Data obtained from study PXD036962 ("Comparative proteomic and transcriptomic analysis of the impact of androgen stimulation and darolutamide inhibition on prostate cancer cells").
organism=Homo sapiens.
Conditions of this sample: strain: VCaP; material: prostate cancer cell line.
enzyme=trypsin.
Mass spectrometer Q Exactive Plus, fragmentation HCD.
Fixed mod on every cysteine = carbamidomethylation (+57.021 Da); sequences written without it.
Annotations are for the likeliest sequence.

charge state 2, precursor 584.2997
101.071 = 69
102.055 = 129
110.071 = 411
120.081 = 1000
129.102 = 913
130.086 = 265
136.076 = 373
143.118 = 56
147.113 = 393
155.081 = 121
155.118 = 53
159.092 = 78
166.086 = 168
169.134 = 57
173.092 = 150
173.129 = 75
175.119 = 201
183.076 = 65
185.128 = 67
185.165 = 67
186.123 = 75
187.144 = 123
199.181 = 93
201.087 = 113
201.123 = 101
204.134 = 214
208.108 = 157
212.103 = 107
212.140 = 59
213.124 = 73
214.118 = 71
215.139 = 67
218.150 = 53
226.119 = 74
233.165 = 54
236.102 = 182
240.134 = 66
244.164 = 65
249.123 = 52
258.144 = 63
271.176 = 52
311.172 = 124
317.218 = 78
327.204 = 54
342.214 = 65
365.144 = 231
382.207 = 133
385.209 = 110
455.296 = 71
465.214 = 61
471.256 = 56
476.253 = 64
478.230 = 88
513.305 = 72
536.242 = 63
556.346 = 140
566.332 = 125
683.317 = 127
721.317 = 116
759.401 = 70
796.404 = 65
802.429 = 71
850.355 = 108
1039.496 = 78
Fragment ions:
ion	m/z
imm(F)	120.081
y1-H2O	129.102
y1-NH3	130.086
y1	147.113
imm(W)	159.092
b2	186.123
y2-NH3	201.123
y2	218.150
y4	465.214
y5	536.242
y6	683.317
y7	796.404
y9	1039.496
Candidate peptides:
1. KGWLFASCAK: fairly high, 90%
Modified residues: only the fixed ones; Elemental formula: C54H82N14O13S; Theoretical neutral mass: 1166.5907 Da; Protein match: Transducin beta-like protein 3 (TBL3, Q12788); Residues: 387-396; Species: Homo sapiens; Measured neutral mass: 1166.585 Da; Order not fixed by the main ion series: S7-C8